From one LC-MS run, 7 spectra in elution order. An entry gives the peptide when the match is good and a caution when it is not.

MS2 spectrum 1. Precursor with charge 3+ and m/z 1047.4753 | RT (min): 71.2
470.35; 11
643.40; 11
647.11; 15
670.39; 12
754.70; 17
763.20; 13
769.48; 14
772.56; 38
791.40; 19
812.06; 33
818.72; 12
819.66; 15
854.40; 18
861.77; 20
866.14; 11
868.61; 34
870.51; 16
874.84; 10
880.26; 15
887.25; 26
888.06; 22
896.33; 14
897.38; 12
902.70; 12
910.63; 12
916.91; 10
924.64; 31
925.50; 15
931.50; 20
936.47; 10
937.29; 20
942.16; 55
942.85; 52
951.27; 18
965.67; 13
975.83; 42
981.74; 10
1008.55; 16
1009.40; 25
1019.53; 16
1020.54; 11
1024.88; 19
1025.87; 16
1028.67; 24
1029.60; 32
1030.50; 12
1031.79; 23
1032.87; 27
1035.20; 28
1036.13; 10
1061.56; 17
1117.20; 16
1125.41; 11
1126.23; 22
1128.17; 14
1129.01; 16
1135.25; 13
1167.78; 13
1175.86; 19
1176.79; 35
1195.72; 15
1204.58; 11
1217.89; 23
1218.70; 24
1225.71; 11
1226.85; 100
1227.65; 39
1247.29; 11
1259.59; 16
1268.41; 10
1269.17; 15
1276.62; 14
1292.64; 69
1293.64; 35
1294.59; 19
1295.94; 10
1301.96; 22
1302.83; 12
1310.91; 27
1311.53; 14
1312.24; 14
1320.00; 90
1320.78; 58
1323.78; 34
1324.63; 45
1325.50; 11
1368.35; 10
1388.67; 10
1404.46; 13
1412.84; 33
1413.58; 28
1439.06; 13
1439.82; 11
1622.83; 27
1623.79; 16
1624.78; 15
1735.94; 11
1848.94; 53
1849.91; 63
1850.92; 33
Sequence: DTVWWTTEGYKN[+0.9840]DNHPMTEETWATVK, long shot, 35%; DTVWWTTEGYKNDNHPMTEETWATVK as its M+1 isotope, long shot, 30%; DTVWWTTEGYKNDN[+0.9840]HPMTEETWATVK, long shot, 25%
Explained peaks under the best match: 670.39: b5-18, 772.56: y13(2+), 887.25: y15(2+), 924.64: b15(2+), 975.83: y24(3+), 1009.40: y25(3+), 1019.53: b8, 1020.54: b8 13C, 1032.87: y17(2+), 1061.56: y18(2+), 1126.23: y19(2+), 1176.79: y20(2+), 1195.72: y10, 1226.85: y21(2+), 1269.17: b21(2+), 1292.64: y11, 1293.64: y11 13C, 1320.00: y22(2+), 1413.58: y23(2+), 1848.94: b15, 1849.91: b15 13C

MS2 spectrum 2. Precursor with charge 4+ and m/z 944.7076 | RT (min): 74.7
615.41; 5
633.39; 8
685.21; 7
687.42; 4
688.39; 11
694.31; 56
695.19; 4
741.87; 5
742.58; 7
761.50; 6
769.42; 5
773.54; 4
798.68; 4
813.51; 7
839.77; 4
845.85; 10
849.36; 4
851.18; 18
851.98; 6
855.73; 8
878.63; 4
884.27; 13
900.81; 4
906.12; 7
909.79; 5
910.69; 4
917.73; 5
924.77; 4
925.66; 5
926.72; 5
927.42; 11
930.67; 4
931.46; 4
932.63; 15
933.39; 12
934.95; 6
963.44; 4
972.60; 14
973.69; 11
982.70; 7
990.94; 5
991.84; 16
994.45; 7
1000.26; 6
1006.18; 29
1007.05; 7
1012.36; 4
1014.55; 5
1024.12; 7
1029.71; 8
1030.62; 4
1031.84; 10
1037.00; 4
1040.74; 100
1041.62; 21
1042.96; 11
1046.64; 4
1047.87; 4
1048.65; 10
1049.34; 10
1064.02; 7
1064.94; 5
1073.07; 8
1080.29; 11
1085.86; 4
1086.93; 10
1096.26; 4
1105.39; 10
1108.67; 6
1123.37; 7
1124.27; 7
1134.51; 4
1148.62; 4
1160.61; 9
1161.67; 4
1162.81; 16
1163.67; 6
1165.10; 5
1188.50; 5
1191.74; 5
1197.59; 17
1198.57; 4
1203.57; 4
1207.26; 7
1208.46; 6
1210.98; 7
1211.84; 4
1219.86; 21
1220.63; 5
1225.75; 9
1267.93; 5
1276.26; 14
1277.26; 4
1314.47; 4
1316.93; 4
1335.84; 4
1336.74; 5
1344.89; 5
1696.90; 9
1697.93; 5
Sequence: SVFDALGATTYVINDEPN[+0.9840]GTNINNNAGSTHIEGLQK, long shot, 25%; SVFDALGATTYVINDEPNGTN[+0.9840]INNNAGSTHIEGLQK, long shot, 20%; SVFDALGATTYVINDEPNGTNINNN[+0.9840]AGSTHIEGLQK, long shot, 15%; SVFDALGATTYVINDEPNGTNINN[+0.9840]NAGSTHIEGLQK, long shot, 15%; something unlisted, long shot, 25%
Explained peaks under the best match: 633.39: b6, 687.42: y6, 694.31: y20(3+), 761.50: b8, 851.18: y24(3+), 855.73: y16(2+), 884.27: y25(3+), 963.44: b10, 991.84: y19(2+), 1006.18: y28(3+), 1029.71: y29(3+), 1040.74: y20(2+), 1048.65: y30(3+), 1105.39: y21(2+), 1162.81: y22(2+), 1197.59: a12 or y34(3+), 1219.86: y23(2+), 1225.75: b12, 1276.26: y24(2+), 1696.90: b16, 1697.93: b16 13C

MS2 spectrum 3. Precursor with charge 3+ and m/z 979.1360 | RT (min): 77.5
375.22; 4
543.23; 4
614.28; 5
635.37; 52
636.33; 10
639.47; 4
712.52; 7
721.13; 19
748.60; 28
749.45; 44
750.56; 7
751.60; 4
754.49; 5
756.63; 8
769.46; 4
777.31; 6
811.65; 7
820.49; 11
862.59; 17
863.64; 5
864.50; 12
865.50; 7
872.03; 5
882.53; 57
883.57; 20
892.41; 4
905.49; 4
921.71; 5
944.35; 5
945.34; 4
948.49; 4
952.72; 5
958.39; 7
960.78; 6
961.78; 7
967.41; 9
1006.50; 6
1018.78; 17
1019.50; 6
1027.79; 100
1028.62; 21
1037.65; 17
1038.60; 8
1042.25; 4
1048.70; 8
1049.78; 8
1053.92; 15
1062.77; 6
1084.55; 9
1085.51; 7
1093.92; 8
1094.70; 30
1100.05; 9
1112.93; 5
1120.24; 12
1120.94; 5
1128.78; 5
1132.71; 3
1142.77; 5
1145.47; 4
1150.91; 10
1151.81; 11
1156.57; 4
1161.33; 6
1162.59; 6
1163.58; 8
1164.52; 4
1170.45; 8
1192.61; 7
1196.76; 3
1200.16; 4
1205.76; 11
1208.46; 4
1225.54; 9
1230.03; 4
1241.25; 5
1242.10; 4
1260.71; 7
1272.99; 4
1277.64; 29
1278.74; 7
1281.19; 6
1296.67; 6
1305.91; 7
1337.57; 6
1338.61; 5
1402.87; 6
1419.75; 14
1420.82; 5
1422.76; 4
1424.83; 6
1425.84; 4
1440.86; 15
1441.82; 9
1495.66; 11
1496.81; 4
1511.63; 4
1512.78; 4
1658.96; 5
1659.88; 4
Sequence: LQAAAAADGLPDMAQAYN[+0.9840]NWLNPYIDK, toss-up, 50%; LQAAAAADGLPDMAQAYNN[+0.9840]WLNPYIDK, toss-up, 45%
Explained peaks under the best match: 635.37: y5, 636.33: y5 13C, 712.52: b8, 721.13: y11(2+), 748.60: b16(2+), 749.45: y6, 750.56: y6 13C, 769.46: b9, 820.49: y13(2+), 862.59: y7, 863.64: y7 13C, 864.50: b10-18, 882.53: b10, 883.57: b10 13C, 921.71: y15(2+), 1027.79: y17(2+), 1037.65: b20(2+), 1048.70: y8, 1094.70: b12, 1150.91: b22(2+), 1162.59: y9, 1170.45: y20(2+), 1205.76: y21(2+), 1225.54: b13, 1241.25: y22(2+), 1277.64: y10, 1281.19: b24(2+), 1296.67: b14, 1422.76: y11-18, 1424.83: b15, 1425.84: b15 13C, 1440.86: y11, 1441.82: y11 13C, 1495.66: b16, 1496.81: b16 13C, 1658.96: b17, 1659.88: b17 13C

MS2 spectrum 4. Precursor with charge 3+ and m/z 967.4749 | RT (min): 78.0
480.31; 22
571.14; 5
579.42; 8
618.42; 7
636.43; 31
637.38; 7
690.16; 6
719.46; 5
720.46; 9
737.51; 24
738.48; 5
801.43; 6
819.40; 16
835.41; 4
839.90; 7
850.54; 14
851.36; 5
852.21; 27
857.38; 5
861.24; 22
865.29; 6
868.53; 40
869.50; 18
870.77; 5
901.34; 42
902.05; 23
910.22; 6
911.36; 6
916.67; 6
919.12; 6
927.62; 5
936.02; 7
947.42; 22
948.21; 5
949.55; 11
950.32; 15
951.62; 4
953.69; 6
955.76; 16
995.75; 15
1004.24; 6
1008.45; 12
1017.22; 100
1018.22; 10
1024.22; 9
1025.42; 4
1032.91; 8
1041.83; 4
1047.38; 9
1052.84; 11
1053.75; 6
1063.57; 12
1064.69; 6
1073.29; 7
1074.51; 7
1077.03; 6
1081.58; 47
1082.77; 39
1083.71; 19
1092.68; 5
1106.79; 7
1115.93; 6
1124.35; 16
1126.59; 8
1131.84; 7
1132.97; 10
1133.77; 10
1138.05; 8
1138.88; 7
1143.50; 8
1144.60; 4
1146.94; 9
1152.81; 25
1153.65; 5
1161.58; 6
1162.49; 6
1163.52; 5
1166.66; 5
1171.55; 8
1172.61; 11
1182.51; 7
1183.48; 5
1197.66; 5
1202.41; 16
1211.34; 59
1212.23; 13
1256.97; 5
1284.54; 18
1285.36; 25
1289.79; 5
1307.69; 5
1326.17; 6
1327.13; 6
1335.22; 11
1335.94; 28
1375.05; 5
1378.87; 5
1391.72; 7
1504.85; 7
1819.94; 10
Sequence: AGLEGYEVGK[+43.0058]NTELDTVNVMTGVFTGR, very likely, 90%
Explained peaks: 480.31: y4, 579.42: y5, 618.42: y6-18, 636.43: y6, 637.38: y6 13C, 719.46: y7-18, 720.46: b7 or y7-17, 737.51: y7, 738.48: y7 13C, 819.40: b8, 850.54: y8-18, 851.36: y8-18 13C, 861.24: b16(2+), 868.53: y8, 869.50: y8 13C, 927.62: y17(2+), 949.55: y9-18, 1017.22: b19(2+), 1063.57: y10-18, 1064.69: y10-18 13C, 1081.58: y10, 1132.97: b21(2+), 1143.50: b11-18, 1152.81: b22-18(2+), 1211.34: b23(2+), 1284.54: b24(2+), 1335.22: b25(2+), 1391.72: b13, 1504.85: b14, 1819.94: b17

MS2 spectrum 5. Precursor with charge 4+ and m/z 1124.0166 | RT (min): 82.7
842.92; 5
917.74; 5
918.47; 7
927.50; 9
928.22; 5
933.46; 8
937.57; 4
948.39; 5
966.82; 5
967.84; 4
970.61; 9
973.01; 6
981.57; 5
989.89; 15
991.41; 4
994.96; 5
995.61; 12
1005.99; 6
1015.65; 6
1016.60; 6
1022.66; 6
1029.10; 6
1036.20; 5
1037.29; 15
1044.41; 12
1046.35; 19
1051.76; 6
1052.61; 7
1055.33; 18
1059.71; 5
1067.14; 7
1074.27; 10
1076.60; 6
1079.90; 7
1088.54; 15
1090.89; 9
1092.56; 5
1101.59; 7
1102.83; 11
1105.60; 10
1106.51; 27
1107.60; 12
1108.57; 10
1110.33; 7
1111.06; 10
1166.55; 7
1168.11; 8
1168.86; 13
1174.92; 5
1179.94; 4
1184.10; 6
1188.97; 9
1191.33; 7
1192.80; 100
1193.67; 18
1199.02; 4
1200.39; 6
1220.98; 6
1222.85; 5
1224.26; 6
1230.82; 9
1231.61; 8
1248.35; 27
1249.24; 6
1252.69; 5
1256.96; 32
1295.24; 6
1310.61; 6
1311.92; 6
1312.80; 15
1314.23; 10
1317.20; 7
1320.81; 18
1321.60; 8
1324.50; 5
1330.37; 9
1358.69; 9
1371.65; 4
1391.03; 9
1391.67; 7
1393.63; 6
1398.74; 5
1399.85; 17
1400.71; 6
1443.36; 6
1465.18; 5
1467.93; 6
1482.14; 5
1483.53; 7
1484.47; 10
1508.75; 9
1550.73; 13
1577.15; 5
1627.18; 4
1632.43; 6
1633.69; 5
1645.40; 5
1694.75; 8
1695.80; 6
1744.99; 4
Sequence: ALVHTYDGLMEYDGEGTQ[+0.9840]QPALATDYEVSDDGLTYTFHIR, toss-up, 45%; ALVHTYDGLMEYDGEGTQQ[+0.9840]PALATDYEVSDDGLTYTFHIR, long shot, 30%; something unlisted, long shot, 25%
Explained peaks under the best match: 937.57: y7, 970.61: b9, 1101.59: b10, 1192.80: y21(2+), 1256.96: y22(2+), 1393.63: b12, 1508.75: b13, 1550.73: y28(2+), 1632.43: y29(2+), 1694.75: b15, 1695.80: b15 13C

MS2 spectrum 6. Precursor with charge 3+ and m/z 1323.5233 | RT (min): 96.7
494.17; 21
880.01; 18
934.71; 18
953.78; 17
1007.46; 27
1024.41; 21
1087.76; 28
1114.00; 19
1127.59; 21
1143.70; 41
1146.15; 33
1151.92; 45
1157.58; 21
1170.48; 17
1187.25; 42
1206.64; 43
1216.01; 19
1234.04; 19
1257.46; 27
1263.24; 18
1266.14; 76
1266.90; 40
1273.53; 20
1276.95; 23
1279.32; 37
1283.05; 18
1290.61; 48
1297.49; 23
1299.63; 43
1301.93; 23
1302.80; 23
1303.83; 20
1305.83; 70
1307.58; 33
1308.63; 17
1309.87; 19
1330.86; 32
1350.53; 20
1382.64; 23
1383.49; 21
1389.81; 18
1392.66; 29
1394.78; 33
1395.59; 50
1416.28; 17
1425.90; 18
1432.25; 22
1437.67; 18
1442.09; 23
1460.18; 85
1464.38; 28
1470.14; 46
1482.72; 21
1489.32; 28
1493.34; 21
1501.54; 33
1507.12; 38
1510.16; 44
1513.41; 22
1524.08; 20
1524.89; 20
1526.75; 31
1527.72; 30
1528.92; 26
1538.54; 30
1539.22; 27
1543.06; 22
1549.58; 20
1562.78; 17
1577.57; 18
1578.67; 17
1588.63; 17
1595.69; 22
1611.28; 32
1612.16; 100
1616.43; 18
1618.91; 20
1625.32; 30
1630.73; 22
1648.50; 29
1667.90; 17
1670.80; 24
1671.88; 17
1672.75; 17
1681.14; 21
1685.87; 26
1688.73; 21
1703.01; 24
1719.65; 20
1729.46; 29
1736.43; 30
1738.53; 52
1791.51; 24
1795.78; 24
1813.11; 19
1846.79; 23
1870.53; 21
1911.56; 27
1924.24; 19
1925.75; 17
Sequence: EETTEEETTEEETGAEETGEETGSEDN[+0.9840]GSSEAVTDMK, likely, 70%; something unlisted, long shot, 30%
Explained peaks: 494.17: y4, 1007.46: y10-17, 1024.41: y10, 1087.76: y21(2+), 1151.92: y22(2+), 1187.25: y23(2+), 1216.01: y24(2+), 1330.86: y26(2+), 1395.59: y27(2+), 1437.67: b12, 1460.18: y28(2+), 1501.54: b28(2+), 1538.54: b13, 1577.57: b14-18, 1578.67: b14-18 13C, 1588.63: b30(2+), 1595.69: b14, 1688.73: b32(2+), 1738.53: b33(2+), 1795.78: b16

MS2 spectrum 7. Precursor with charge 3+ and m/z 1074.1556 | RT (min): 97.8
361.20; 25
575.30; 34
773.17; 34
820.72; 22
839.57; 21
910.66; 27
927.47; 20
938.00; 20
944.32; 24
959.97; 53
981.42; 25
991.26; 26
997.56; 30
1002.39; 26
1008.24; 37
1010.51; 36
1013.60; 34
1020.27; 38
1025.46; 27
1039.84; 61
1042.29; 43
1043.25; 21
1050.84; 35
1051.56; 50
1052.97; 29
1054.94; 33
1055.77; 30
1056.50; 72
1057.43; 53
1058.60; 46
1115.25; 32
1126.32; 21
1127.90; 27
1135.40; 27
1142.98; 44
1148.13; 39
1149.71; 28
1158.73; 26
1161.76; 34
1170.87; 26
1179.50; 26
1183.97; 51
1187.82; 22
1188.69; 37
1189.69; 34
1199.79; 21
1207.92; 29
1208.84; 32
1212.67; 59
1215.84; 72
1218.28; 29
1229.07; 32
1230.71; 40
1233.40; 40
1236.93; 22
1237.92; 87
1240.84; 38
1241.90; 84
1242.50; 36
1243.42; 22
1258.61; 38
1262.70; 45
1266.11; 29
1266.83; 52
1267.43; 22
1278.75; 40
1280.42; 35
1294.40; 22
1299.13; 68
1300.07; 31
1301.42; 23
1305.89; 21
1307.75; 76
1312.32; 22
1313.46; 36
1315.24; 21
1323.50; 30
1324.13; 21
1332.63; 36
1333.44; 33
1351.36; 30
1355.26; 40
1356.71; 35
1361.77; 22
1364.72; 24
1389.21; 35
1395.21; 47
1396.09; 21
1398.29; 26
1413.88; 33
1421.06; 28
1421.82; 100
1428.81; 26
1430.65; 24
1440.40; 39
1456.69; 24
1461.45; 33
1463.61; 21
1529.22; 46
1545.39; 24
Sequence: DYDYSFNYDYDTLQDLDN[+0.9840]GDVITITIK, toss-up, 40%; DYDYSFNYDYDTLQ[+0.9840]DLDNGDVITITIK, long shot, 15%; something unlisted, toss-up, 45%
Explained peaks under the best match: 361.20: y3, 575.30: y5, 938.00: y17(2+), 959.97: b15(2+), 1149.71: y20-18(2+), 1158.73: y20(2+), 1215.84: y21(2+), 1267.43: b21(2+), 1323.50: b22(2+), 1332.63: y23(2+), 1430.65: b24(2+), 1461.45: b11

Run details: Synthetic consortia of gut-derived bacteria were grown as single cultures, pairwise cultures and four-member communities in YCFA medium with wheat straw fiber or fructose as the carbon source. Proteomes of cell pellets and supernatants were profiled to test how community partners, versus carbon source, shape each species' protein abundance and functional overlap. Recorded for this sample: medium: YCFA medium. Digestion enzyme: trypsin. MS2 fragmentation method: CID. Fragment masses are of low resolution, good to about 0.5 m/z.